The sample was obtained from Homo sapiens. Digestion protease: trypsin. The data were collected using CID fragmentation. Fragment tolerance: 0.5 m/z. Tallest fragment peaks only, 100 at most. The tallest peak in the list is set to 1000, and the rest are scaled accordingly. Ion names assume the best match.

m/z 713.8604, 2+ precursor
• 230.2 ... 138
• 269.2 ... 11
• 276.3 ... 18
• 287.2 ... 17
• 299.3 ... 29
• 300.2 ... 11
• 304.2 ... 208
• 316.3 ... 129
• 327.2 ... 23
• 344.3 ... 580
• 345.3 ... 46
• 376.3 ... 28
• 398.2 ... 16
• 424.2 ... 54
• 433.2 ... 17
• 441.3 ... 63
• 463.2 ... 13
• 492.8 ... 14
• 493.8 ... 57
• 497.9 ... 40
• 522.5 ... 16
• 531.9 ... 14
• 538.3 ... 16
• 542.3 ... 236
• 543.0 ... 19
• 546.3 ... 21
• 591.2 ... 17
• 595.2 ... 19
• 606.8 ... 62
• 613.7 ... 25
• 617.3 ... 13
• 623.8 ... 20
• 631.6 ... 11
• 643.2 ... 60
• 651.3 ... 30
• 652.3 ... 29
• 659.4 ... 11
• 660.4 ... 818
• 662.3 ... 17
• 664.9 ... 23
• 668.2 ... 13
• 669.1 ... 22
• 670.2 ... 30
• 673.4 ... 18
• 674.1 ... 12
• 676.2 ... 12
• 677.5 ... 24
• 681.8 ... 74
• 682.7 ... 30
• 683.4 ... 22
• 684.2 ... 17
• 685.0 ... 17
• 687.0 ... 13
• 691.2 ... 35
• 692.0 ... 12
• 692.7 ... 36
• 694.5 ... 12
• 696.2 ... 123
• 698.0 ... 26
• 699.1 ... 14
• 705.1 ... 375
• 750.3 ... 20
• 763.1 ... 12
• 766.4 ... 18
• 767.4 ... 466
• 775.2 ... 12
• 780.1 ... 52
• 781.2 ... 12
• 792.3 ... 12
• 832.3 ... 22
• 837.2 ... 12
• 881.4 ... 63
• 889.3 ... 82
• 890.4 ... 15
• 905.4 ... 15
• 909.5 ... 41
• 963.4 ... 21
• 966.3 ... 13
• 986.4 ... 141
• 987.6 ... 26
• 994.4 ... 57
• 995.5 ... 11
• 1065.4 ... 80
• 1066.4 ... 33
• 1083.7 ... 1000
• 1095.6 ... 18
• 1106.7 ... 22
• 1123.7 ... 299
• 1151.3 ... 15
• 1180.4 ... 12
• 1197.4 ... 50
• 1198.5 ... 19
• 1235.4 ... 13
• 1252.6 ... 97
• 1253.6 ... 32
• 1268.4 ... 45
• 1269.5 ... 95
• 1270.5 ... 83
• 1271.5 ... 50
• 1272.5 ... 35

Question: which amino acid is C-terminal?
The residue is arginine (R).

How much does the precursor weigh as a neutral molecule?
1425.706 Da, obtained as 2 × (m/z − 1.00728).

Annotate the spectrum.
y2 304.2; a1 316.3; b1 344.3; b2-NH3 424.2; b2 441.3; y9++ 493.8; y10++ 542.3; y4 546.3; y5-NH3 643.2; y5 660.4; parent-H2O++ 705.1; b6 767.4; y7 832.3; b7 881.4; y8 889.3; y8 isotope 890.4; y9 986.4; y9 isotope 987.6; b8 994.4; b8 isotope 995.5; y10-H2O 1065.4; y10 1083.7; b9 1123.7; b10 1252.6; b10 isotope 1253.6

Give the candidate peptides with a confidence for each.
[TMT6plex]-NPPGGDNLEER, 99%

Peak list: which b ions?
b1, b2, b6, b7, b8, b9 and b10.

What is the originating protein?
Cell cycle control protein 50A (TMEM30A, Q9NV96), residues 216 to 226.